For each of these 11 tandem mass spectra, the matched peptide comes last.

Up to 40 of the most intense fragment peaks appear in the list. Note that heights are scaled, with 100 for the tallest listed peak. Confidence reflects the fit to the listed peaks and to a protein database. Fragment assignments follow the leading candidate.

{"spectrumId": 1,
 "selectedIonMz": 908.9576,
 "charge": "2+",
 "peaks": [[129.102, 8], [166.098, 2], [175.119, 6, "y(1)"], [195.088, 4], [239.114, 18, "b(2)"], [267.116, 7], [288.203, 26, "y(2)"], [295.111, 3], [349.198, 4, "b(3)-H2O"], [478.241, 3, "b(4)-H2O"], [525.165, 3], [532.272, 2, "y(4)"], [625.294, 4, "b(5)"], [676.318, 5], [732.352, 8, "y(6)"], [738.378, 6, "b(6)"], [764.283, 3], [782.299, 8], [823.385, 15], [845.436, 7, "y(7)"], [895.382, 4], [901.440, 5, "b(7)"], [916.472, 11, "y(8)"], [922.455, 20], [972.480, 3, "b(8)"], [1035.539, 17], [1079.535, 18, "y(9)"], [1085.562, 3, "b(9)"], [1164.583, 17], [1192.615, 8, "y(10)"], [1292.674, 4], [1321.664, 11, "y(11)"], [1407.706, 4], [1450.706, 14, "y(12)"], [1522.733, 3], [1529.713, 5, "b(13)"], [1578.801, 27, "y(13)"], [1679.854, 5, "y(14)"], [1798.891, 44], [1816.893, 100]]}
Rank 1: HTKEEIYAIAEEDLR [firm]
Bond coverage: 12 of 14

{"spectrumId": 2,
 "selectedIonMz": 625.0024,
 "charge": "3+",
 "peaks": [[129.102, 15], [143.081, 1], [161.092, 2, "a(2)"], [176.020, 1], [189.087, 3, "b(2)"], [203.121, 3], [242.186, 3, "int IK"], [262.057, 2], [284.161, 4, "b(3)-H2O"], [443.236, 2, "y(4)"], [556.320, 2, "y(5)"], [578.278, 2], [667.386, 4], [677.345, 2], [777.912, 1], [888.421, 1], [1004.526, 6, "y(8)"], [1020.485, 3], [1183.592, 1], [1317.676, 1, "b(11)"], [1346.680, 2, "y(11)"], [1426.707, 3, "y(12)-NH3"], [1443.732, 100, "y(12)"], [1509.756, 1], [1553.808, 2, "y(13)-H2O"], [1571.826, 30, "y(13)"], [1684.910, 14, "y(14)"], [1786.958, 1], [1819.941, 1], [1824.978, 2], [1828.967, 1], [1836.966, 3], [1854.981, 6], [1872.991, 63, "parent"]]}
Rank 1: STIKPQVDRYELPNGR [good]
Bond coverage: 7 of 15

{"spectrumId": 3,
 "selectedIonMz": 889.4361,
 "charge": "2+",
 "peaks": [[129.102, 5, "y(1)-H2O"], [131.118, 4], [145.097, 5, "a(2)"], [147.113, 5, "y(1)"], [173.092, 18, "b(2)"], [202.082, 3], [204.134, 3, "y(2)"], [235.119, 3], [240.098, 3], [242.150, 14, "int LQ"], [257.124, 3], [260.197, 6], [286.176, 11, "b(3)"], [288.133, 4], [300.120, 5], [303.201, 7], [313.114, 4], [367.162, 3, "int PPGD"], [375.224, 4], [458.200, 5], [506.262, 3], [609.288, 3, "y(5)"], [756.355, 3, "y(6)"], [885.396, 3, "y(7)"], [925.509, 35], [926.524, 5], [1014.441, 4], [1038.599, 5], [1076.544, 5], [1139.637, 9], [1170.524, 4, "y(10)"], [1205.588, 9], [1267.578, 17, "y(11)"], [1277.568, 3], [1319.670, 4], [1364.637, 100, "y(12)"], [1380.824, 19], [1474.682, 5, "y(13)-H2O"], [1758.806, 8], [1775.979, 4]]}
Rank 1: TALQPPGDIEFEEFGK [firm]
Bond coverage: 10 of 15

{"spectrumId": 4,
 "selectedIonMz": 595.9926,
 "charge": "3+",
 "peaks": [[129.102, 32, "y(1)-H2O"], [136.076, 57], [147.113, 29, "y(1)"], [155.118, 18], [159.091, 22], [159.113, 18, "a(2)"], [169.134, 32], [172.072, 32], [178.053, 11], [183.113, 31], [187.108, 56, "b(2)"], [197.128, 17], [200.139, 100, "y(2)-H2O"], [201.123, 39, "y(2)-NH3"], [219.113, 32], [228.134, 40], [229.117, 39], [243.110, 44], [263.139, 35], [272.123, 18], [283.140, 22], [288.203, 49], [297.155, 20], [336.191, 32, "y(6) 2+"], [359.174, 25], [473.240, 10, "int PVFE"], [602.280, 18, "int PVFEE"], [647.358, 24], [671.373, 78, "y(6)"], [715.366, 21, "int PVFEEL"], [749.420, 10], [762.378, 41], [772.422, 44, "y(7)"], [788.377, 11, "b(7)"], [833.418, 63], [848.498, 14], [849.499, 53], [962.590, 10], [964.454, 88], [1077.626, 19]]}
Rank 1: VSPVFEELLTPENLAK [good]
Bond coverage: 5 of 15

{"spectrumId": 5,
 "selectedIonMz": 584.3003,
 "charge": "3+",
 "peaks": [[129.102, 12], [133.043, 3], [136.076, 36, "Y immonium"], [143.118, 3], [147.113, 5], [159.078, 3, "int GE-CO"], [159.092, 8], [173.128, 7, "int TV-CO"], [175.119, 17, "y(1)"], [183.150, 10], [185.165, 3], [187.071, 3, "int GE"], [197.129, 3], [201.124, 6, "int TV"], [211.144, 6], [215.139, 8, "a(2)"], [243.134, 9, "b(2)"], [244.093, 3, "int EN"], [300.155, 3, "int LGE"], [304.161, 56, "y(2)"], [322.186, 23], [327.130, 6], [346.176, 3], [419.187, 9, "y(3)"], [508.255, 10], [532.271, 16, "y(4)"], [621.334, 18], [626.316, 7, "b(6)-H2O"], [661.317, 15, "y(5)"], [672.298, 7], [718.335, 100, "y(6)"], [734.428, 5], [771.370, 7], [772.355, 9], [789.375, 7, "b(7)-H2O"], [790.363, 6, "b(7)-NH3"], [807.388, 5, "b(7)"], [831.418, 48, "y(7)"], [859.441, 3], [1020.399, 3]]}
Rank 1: IENTVSYILGELDER [firm]
Bond coverage: 9 of 14

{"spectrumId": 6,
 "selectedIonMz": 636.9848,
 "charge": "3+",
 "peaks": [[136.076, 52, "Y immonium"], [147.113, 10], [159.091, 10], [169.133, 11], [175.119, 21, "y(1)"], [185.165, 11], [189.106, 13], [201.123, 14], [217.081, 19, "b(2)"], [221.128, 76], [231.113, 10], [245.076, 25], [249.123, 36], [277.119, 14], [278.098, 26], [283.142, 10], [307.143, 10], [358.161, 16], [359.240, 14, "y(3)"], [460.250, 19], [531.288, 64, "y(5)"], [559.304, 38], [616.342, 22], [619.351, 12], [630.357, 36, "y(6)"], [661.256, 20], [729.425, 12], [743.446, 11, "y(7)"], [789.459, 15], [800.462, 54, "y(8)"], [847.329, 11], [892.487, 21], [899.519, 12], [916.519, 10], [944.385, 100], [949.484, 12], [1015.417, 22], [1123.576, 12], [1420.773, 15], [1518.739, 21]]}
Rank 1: SEYQVC[+57.0215]TAAVGLVGDIAR [good]
Bond coverage: 7 of 17

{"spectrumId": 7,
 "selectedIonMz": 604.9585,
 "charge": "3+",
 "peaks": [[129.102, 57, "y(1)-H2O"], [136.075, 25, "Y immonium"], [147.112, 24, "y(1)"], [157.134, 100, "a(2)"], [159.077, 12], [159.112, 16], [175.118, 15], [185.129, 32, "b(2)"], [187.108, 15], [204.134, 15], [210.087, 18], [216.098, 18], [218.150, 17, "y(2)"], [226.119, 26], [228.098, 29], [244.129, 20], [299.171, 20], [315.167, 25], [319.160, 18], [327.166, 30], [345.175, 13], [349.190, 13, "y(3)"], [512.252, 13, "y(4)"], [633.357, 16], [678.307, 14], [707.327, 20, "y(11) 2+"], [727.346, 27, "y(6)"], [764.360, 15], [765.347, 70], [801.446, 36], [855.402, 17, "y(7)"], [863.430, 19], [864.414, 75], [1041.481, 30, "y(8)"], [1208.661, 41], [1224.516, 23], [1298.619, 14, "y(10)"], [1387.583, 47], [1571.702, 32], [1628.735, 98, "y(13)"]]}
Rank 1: ALSQDEKWQSQYMAK [firm]
Bond coverage: 10 of 14

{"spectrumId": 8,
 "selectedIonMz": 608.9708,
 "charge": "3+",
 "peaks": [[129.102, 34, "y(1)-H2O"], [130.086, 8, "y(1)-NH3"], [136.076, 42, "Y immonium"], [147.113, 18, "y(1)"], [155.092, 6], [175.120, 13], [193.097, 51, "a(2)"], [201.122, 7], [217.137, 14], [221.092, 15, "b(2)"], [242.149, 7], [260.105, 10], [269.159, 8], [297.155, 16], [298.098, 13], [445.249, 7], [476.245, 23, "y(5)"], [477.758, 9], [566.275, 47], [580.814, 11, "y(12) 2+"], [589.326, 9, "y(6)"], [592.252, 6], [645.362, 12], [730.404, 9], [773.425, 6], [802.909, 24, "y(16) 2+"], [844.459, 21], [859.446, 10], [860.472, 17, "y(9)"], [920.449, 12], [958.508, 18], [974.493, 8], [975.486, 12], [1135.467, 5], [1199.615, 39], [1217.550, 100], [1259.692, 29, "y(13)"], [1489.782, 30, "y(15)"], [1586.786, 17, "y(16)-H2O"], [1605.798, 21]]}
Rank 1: GYDTEVGDKGTLISGGQK [good]
Bond coverage: 8 of 17

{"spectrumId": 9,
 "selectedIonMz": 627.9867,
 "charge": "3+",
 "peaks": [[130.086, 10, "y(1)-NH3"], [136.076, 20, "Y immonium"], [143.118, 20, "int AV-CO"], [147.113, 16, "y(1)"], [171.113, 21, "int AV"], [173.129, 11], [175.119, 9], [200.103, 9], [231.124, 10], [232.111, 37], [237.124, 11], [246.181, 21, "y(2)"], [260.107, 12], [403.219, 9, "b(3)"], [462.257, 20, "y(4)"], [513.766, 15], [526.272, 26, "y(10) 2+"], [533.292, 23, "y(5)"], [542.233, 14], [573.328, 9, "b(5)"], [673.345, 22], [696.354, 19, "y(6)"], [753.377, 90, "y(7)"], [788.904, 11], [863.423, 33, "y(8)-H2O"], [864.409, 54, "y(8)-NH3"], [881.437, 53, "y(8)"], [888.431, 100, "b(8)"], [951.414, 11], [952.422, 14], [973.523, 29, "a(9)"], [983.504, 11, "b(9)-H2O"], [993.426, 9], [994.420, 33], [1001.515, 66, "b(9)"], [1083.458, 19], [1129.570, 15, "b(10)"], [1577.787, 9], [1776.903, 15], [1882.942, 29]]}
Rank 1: KHHAVEEGIQGYASEVK [firm]
Bond coverage: 11 of 16

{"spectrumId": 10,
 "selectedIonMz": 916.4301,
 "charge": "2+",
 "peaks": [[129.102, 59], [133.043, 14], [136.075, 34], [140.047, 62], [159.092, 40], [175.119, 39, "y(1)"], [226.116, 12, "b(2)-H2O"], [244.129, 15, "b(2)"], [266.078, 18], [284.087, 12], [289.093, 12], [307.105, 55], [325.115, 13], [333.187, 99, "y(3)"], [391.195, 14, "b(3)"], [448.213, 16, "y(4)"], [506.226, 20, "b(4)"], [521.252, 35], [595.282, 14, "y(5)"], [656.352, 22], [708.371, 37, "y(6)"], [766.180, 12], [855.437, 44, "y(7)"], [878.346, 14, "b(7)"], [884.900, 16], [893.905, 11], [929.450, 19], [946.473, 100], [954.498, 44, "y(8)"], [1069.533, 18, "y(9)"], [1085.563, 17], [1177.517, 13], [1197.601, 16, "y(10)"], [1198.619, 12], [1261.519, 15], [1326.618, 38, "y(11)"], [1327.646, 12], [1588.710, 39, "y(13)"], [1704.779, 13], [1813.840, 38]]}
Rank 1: KDFDEQDVFLFDTGR [firm]
Bond coverage: 12 of 14

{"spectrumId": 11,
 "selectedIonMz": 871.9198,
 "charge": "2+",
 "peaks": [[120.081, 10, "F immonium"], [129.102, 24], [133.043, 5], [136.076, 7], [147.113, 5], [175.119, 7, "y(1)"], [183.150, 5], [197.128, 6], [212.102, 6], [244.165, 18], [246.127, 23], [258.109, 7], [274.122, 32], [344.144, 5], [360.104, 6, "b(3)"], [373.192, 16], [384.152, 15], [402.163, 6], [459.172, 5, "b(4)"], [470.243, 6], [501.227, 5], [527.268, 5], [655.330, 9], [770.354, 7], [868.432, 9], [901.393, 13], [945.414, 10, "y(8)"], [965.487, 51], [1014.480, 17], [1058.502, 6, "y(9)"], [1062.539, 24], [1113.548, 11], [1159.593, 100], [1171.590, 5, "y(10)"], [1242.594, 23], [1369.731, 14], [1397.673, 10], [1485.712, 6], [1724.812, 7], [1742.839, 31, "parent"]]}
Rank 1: DDEVLLIHANDFADR [good]
Bond coverage: 6 of 14

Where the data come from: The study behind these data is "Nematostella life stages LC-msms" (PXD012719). Source organism: Nematostella vectensis. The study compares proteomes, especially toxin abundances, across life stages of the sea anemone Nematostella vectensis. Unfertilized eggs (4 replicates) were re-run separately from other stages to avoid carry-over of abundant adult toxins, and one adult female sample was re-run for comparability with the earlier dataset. Digestion of the proteins employed trypsin. MS instrument: Q Exactive. Peaks come from MaxQuant's processed lists, in which most multiply charged fragments are given as 1+.